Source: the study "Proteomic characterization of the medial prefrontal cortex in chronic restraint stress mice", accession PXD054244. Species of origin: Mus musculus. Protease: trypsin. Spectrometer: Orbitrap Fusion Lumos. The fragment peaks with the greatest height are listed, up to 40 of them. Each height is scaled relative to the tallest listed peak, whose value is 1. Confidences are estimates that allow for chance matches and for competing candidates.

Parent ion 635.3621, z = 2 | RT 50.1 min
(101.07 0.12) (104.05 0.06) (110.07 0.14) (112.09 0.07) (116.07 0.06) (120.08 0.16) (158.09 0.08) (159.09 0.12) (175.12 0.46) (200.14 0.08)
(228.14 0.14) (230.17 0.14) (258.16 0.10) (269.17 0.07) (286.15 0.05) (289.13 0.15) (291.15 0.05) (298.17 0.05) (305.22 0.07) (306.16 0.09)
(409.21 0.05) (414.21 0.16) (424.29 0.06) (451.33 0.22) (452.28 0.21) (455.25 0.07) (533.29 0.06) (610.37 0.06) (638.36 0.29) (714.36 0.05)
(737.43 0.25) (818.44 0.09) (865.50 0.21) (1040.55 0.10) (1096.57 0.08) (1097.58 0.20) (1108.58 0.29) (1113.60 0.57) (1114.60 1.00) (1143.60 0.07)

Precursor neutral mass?
By the relation M = (m/z − 1.00728) × 2, M is 1268.710 Da.

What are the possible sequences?
(tmtpro)-FWVQVMR
Confidence: 0.99

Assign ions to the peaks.
101.07: Q immonium | 104.05: M immonium | 112.09: R-NH3 immonium | 120.08: F immonium | 158.09: y1-NH3 | 159.09: W immonium | 175.12: y1 | 289.13: y2-NH3 | 305.22: tag ion | 306.16: y2 | 414.21: internal WVQ | 424.29: a1 | 452.28: b1 | 533.29: y4 | 610.37: a2 | 638.36: b2 | 737.43: b3 | 818.44: y6 | 865.50: b4